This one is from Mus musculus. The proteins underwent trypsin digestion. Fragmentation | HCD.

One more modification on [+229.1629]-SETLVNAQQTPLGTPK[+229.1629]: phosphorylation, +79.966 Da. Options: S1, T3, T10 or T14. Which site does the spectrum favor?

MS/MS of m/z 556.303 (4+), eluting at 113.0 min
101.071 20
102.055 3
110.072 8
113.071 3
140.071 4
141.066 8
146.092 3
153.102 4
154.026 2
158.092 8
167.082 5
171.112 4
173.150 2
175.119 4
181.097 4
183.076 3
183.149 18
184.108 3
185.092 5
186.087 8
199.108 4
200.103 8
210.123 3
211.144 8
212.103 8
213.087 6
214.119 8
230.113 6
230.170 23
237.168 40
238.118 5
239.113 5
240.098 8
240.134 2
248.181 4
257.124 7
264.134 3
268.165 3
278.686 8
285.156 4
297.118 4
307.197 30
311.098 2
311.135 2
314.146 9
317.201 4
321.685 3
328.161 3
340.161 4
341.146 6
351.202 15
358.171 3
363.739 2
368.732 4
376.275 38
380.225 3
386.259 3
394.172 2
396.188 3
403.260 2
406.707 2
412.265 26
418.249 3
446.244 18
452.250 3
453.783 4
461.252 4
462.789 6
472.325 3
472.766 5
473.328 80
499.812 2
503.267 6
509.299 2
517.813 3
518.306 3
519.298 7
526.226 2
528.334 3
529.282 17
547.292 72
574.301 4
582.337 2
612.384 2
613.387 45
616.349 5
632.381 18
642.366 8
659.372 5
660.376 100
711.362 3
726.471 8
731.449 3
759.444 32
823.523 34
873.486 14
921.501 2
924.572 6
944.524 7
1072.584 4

Compatible with y6 2+ at 461.252, y4 at 711.362 and y6 at 921.501: T14. Not compatible: T10. Evidence: b3 at 547.292, b4 at 660.376 and b5 at 759.444. Fits T14. Does not fit T3. The observation of b3 at 547.292, b4 at 660.376 and b5 at 759.444 is consistent with T14 and inconsistent with S1. Modified at T14: [+229.1629]-SETLVNAQQTPLGT[+79.9663]PK[+229.1629].

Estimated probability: 0.99
Fragment matches: 660.38 b4, 473.33 y2, 547.29 b3, 613.39 y4-H3PO4, 237.17 y2 2+, 376.28 y1, 823.52 y6-H3PO4, 759.44 b5, 307.20 y4-H3PO4 2+, 412.27 y6-H3PO4 2+, 230.17 whole tag, 101.07 Imm-Q, 632.38 a4, 446.24 b2, 183.15 int(PL-CO), 529.28 b3-H2O, 873.49 b6, 314.15 int(NAQ), 278.69 y3-H3PO4 2+, 200.10 int(AQ), 726.47 y5-H3PO4, 186.09 int(NA), 214.12 int(VN), 642.37 b4-H2O, 211.14 int(PL), 212.10 int(QT-H2O), 158.09 int(NA-CO), 519.30 a3, 944.52 b7, 257.12 int(QQ), 503.27 y7-NH3 2+, 230.11 int(QT), 924.57 y7-H3PO4, 462.79 y7-H3PO4 2+, 285.16 int(VNA), 1072.58 b8, 317.20 b1, 461.25 y6 2+, 181.10 int(TP-H2O), 340.16 int(QQT-H2O), 199.11 int(TP), 171.11 int(LG), 418.25 a2, 731.45 a5, 102.06 Imm-E, 328.16 int(AQQ), 711.36 y4, 452.25 y6-H2O 2+, 358.17 int(QQT), 268.17 int(PLG), 921.50 y6, 363.74 y5-H3PO4 2+